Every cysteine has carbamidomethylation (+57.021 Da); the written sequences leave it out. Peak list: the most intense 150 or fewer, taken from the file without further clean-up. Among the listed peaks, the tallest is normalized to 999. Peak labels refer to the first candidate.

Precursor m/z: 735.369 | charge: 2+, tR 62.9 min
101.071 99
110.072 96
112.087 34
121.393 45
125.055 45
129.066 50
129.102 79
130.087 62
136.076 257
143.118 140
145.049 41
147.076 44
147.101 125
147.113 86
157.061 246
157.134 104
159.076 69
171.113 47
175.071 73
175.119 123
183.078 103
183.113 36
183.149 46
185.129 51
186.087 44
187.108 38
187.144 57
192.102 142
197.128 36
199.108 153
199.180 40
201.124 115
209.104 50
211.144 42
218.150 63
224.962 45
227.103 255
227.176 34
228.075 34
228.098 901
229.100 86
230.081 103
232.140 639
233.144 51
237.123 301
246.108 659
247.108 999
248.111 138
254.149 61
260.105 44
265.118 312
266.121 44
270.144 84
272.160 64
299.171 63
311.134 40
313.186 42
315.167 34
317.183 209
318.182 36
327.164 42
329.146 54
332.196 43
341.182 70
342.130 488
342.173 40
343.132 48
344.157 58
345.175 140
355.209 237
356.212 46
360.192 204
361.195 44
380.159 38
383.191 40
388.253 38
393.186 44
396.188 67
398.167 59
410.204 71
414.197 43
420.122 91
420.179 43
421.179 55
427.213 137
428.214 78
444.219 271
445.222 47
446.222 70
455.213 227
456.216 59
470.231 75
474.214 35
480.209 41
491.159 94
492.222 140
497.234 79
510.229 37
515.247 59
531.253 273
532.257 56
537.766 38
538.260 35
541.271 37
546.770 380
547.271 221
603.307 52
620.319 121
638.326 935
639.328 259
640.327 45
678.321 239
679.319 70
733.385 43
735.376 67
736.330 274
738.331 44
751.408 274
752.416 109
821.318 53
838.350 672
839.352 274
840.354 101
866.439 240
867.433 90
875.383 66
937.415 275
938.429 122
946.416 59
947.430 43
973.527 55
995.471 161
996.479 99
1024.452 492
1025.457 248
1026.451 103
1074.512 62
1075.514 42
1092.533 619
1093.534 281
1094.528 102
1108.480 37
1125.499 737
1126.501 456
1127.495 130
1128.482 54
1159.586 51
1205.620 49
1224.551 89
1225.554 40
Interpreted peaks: 110.072 H immonium, 129.102 y1-H2O, 130.087 y1-NH3, 136.076 Y immonium, 147.113 y1, 201.124 y2-NH3, 218.150 y2, 237.123 a2, 247.108 b2-H2O, 248.111 b2-H2O isotope, 265.118 b2, 266.121 b2 isotope, 342.130 internal-PED, 343.132 internal-PED isotope, 355.209 y3, 356.212 y3 isotope, 360.192 b3-H2O, 361.195 b3-H2O isotope, 455.213 internal-LPED, 456.216 internal-LPED isotope, 470.231 y4, 492.222 internal-PADHA, 537.766 y10-H2O++, 538.260 y10-NH3++, 541.271 y5, 546.770 y10++, 547.271 y10++ isotope, 603.307 y11++, 620.319 y6-H2O, 638.326 y6, 639.328 y6 isotope, 640.327 y6 2nd isotope, 751.408 y7, 752.416 y7 isotope, 866.439 y8, 995.471 y9, 996.479 y9 isotope, 1074.512 y10-H2O, 1075.514 y10-H2O isotope, 1092.533 y10, 1093.534 y10 isotope, 1094.528 y10 2nd isotope, 1205.620 y11
Peptide: YTLPEDIPADHAK
Match probability: 99%
Modifications: none | Formula: C66H100N16O22 | Cleavages seen: 11 of 12 | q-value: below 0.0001 | Measured neutral mass: 1468.723 Da

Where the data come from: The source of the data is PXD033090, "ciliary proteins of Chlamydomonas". The sample under study is from Chlamydomonas reinhardtii. Experimental condition: strain: 21gr (CC-1690, mt+); genotype: wild type; material: cilia. Proteins were proteolysed with trypsin. The measurements used Q Exactive HF as the mass spectrometer and HCD for fragmentation.